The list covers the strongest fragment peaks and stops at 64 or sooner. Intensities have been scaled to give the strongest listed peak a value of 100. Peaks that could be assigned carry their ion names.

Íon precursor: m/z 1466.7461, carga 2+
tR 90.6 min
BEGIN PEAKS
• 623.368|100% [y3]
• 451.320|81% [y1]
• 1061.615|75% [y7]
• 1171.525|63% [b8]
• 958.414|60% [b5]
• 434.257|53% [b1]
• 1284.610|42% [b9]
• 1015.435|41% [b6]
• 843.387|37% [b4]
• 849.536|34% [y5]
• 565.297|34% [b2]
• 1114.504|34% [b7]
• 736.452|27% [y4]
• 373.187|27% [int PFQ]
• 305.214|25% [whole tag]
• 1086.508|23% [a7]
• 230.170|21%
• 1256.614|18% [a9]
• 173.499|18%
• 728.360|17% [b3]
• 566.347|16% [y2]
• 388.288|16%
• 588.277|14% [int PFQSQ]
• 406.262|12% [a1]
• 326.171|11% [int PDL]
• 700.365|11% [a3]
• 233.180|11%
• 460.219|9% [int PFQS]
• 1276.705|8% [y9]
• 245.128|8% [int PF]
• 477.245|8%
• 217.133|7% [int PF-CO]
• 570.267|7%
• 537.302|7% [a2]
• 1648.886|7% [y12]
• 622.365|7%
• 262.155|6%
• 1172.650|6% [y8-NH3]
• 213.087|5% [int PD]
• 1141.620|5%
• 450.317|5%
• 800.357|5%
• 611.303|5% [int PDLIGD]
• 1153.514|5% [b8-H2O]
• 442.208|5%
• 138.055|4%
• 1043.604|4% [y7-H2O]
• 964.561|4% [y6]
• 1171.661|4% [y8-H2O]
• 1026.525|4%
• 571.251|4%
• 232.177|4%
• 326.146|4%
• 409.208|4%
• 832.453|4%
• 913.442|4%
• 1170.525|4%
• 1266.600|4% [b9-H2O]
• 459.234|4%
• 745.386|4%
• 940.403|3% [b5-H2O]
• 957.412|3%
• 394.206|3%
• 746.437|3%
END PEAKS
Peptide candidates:
* [TMTpro]-EMYDDGVGLPFQSQPDLIGDK[TMTpro] | 0.99
Mods: a TMTpro tag on the N-terminus and a TMTpro tag on K21; Formula: C118[13C]14H204N26[15N]4O42S; Precursor error: -1.5 ppm; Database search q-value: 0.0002; Observed mass: 2931.478 Da

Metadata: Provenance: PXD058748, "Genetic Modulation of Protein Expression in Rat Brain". The sample was taken from Rattus norvegicus. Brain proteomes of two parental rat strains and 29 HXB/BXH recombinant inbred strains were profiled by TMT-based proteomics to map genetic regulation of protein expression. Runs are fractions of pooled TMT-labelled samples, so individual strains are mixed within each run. Sample details: material: whole brain. Proteolysis was carried out with trypsin. The spectra come from Orbitrap Fusion, and fragmentation was by HCD.